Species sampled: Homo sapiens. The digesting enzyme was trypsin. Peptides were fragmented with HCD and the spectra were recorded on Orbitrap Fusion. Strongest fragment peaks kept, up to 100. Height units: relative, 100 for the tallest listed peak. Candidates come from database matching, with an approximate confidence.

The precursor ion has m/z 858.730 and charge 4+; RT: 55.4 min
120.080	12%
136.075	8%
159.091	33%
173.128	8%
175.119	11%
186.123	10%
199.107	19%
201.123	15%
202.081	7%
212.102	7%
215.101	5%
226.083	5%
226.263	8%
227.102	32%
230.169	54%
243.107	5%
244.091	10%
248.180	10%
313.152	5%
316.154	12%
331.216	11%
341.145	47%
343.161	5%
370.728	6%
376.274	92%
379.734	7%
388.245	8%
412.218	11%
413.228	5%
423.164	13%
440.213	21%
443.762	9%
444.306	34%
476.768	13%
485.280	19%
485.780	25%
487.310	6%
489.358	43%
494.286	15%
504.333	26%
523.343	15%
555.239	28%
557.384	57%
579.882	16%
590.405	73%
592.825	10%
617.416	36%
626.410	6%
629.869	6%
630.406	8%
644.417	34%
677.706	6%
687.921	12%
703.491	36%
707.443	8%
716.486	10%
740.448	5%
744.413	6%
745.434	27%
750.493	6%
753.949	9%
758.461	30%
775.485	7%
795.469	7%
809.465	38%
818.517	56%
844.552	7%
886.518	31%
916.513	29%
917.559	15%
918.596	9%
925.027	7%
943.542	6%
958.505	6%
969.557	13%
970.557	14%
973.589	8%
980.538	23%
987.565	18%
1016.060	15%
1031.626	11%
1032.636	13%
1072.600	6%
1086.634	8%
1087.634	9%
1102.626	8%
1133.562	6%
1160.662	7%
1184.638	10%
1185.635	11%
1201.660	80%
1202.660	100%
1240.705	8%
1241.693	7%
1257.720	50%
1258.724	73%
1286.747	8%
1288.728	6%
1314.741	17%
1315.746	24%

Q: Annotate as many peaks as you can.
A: [(376.274, "y1"), (230.169, "intact tag"), (809.465, "b10(2+)"), (617.416, "y3"), (159.091, "W immonium"), (916.513, "b12(2+)"), (745.434, "b9(2+)"), (504.333, "y2"), (980.538, "b13(2+)"), (579.882, "b6(2+)"), (1016.060, "b14(2+)"), (523.343, "b5(2+)"), (687.921, "b8(2+)"), (716.486, "y4"), (973.589, "y6"), (630.406, "b7(2+)"), (136.075, "Y immonium"), (1102.626, "y7"), (844.552, "y5"), (750.493, "b2"), (1072.600, "b15(2+)"), (487.310, "y2-NH3"), (343.161, "int DQV")]

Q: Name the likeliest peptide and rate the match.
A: [+229.1629]-YK[+229.1629]PVVLTDDQVDQALWEEQVLQK[+229.1629] (confident, 99%)

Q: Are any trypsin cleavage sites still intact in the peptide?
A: No.

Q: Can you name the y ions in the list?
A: y1, y2, y3, y4, y5, y6 and y7.